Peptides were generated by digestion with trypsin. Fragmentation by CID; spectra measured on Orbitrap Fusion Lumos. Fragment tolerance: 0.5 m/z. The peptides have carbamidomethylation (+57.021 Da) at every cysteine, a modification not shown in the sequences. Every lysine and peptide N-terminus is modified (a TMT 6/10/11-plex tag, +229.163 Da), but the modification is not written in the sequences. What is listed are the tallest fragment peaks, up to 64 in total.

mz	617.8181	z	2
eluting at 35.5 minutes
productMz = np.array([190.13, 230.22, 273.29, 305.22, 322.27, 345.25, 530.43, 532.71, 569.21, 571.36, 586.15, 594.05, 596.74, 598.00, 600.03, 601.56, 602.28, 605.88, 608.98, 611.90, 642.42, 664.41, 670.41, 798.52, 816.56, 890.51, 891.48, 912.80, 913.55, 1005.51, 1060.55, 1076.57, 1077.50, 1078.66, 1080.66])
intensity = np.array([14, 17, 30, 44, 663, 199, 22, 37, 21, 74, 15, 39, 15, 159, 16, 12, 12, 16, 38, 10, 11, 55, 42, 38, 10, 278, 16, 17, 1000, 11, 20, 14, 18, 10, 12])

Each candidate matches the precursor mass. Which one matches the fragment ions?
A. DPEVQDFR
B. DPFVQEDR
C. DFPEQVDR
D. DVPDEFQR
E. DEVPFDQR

Answer: A
How many b and y ions match? 9 for A, 4 for B, 3 for C, 3 for D and 4 for E.

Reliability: near certain, 98%
Labelled peaks: b6 (913.55) | y2 (322.27) | y7 (890.51) | b1 (345.25) | b3 (571.36) | y5 (664.41) | y2-NH3 (305.22) | b4 (670.41) | p-H2O²⁺ (608.98) | b5 (798.52) | b7 (1060.55) | y7 M+1 (891.48)